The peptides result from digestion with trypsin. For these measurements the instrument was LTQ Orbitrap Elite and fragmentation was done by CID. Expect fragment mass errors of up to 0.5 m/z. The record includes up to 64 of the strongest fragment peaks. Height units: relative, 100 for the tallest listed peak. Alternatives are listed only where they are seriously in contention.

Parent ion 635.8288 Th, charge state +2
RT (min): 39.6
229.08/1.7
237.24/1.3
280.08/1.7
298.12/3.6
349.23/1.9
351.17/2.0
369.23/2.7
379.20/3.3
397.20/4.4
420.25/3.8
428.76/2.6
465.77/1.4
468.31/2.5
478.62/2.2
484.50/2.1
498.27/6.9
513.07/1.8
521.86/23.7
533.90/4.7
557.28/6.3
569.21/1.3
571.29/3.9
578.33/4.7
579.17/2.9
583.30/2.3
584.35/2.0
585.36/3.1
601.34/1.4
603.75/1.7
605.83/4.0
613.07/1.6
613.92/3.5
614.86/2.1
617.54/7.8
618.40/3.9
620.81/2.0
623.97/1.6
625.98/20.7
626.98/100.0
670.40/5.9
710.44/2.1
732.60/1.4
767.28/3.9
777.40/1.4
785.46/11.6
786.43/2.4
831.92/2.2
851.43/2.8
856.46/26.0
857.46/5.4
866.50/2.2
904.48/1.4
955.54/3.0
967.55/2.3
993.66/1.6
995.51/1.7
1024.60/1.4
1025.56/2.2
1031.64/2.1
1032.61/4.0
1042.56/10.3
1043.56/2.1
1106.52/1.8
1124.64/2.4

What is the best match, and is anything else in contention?
EVSVADIHAAMK, 0.99

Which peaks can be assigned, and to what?
349.23,y3
420.25,y4
557.28,y5
670.40,y6
785.46,y7
856.46,y8
428.76,y8++
955.54,y9
1042.56,y10
521.86,y10++
571.29,y11++
601.34,b6
851.43,b8
1025.56,y10-NH3
298.12,b3-H2O
397.20,b4-H2O
468.31,b5-H2O
583.30,b6-H2O
904.48,b9-H2O
626.98,p-H2O++
786.43,y7 isotope
857.46,y8 isotope
1043.56,y10 isotope

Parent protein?
Type I glyceraldehyde-3-phosphate dehydrogenase (BAE27_14765, A0A1E7YJ75), residues 255 to 266 (other genes whose proteins hold it: 1).

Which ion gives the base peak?
The ion observed at m/z 626.98 is p-H2O++. It represents the whole peptide after loss of water.